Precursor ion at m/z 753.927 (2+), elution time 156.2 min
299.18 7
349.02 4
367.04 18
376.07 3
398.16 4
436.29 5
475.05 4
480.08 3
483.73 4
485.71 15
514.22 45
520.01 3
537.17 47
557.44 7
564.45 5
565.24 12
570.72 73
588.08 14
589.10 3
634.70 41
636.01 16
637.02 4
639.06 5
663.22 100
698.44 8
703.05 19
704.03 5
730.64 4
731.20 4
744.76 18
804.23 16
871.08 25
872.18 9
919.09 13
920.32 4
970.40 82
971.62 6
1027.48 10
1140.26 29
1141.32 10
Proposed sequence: [+304.2071]-AVIDPAVGLQGY
P(correct): 99%
Close rivals: n/a
Mods: a TMTpro tag on the N-terminus; Bond coverage: 8 of 11; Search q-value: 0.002; Observed mass: 1505.839 Da; Residues whose order the peaks leave open: P5-A6, Q10-Y12
Ions assigned: 367.04 y3 | 480.08 y4 | 537.17 y5 | 636.01 y6 | 804.23 y8 | 919.09 y9 | 376.07 b1 | 475.05 b2 | 588.08 b3 | 703.05 b4 | 871.08 b6 | 970.40 b7 | 1027.48 b8 | 1140.26 b9 | 520.01 y5-NH3 | 744.76 prec-H2O 2+ | 589.10 b3 iso1 | 637.02 y6 iso1 | 704.03 b4 iso1 | 872.18 b6 iso1 | 1141.32 b9 iso1

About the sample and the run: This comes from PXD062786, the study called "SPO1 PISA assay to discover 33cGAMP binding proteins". The sample is from Bacillus phage SPO1. Proteins were subjected to digestion with trypsin. Instrument = Orbitrap Eclipse; fragmentation = CID. MS2 resolution: low (0.5 m/z tolerance).